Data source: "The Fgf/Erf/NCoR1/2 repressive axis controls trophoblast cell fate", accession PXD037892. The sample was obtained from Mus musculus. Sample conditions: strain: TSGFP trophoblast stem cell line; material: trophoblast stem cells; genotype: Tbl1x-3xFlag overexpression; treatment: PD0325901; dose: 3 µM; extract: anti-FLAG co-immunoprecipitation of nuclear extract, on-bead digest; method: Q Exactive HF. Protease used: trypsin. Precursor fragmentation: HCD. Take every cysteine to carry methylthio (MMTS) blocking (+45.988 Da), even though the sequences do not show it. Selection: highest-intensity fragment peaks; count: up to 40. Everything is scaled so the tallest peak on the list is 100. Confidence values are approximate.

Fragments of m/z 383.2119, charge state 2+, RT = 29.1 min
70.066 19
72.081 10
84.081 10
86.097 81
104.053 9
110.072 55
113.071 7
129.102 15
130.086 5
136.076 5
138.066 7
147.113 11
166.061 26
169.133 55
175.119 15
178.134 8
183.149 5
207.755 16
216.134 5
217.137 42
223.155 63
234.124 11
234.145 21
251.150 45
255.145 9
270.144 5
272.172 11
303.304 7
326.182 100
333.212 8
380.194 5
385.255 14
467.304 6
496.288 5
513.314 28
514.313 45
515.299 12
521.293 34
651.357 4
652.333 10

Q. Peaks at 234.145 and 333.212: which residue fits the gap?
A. The gap amounts to 99.067; the matching residue is valine (V) at residue mass 99.068.

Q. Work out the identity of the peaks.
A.
y1	147.113
y2	234.145
y3	333.212
y5	521.293
y6	652.333
y1-H2O	129.102
y1-NH3	130.086
y2-H2O	216.134
a2	217.137
immonium V	72.081
immonium K-NH3	84.081
immonium L/I	86.097
immonium M	104.053

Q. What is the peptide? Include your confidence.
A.
- LMSTVSK | 98%

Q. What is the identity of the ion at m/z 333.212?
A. At m/z 333.212: y3, corresponding to the last 3 residues (VSK), charge 1+.

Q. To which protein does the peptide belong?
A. RRP15-like protein (Rrp15, Q9CYX7), residues 201 to 207.